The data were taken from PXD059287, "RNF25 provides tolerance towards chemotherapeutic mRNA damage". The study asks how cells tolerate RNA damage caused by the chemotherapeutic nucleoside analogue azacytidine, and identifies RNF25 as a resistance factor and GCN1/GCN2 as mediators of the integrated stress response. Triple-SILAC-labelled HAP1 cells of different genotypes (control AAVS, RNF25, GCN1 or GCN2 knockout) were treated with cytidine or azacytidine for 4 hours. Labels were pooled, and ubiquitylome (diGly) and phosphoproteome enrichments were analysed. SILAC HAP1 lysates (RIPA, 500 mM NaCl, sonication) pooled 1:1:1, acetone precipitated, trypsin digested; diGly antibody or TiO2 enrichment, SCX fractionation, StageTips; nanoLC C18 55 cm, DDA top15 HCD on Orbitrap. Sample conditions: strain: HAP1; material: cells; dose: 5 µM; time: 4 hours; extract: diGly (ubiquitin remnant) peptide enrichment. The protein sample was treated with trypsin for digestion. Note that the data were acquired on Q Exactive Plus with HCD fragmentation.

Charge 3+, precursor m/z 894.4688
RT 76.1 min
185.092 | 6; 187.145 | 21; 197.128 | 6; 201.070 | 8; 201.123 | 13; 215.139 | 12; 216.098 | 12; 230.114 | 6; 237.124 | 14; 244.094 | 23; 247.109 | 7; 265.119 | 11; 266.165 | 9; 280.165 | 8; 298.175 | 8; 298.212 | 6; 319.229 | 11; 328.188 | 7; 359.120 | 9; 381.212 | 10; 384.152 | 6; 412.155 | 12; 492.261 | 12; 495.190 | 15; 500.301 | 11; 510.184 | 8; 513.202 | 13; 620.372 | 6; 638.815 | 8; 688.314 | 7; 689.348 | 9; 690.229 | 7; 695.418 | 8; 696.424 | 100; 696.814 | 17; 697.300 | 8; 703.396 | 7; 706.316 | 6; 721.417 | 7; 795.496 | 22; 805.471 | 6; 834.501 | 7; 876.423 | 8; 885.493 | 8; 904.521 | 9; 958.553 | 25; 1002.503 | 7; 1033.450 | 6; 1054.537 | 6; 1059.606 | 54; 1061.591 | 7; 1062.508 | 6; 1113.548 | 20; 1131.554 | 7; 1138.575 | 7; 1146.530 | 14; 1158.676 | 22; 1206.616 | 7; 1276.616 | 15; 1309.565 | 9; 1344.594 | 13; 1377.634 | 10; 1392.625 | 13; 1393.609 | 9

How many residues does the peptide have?
The peptide has 23 residues.

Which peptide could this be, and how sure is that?
* NEDEDSPNK(+4)LYTLVTYVPVTTFK(+4) (confidence 99%)

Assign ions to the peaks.
* 185.092 = int SP
* 187.145 = int TL-CO
* 197.128 = int VP
* 201.123 = int VT
* 215.139 = int TL
* 216.098 = a2
* 237.124 = int YT-CO
* 244.094 = b2
* 247.109 = int YT-H2O
* 265.119 = int YT
* 280.165 = int PVT-H2O
* 298.175 = int PVT
* 298.212 = y2
* 359.120 = b3
* 500.301 = y4
* 620.372 = int PNK(+4)LY
* 690.229 = b6
* 696.424 = y6
* 696.814 = b12-H2O^2
* 697.300 = b12-NH3^2
* 721.417 = int PNK(+4)LYT
* 795.496 = y7
* 958.553 = y8
* 1033.450 = b9
* 1059.606 = y9
* 1146.530 = b10
* 1158.676 = y10
* 1309.565 = b11
* 1392.625 = b12-H2O
* 1393.609 = b12-NH3

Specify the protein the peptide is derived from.
Large ribosomal subunit protein eL31 (RPL31, P62899), residues 93 to 115.

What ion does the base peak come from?
That's y6 at m/z 696.424, in other words the last 6 residues (PVTTFK), charge 1+.

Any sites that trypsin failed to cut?
The peptide contains none.

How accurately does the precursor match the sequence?
The calculated m/z equals 894.4647; accordingly, the error equals +4.6 ppm.